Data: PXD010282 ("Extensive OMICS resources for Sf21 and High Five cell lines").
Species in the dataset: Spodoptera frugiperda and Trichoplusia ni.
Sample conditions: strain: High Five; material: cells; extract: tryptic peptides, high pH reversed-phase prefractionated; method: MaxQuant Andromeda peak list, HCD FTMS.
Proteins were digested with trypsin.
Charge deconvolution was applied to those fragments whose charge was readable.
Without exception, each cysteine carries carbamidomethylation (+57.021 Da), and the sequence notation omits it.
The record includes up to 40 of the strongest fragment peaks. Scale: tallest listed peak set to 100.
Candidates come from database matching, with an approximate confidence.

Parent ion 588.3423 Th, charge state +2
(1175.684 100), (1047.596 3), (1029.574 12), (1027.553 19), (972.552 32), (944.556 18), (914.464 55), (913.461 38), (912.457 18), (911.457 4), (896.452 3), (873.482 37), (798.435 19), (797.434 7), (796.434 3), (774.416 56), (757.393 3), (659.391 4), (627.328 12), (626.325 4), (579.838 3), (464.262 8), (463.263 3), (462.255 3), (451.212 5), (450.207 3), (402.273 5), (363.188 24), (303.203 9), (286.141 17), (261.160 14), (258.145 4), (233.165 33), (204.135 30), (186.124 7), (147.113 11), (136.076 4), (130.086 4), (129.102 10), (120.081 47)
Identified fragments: 147.113 -> y1+; 204.135 -> y2+; 303.203 -> y3+; 402.273 -> y4+; 659.391 -> b5+; 774.416 -> b6+; 873.482 -> b7+; 972.552 -> b8+; 1029.574 -> b9+; 129.102 -> y1-H2O+; 130.086 -> y1-NH3+; 186.124 -> y2-H2O+; 757.393 -> b6-NH3+; 944.556 -> a8+; 1175.684 -> p+; 120.081 -> immonium F
Rank 1: RLFLEDVVGK
Reliability: high, 99%
PTMs: none
Precursor mass error: -0.8 ppm
Explained intensity: 56%
Bonds covered: 5 of 9
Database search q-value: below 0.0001
Taxon: Trichoplusia ni
Precursor neutral mass: 1174.670 Da
Stretches of unproven order: R1-E5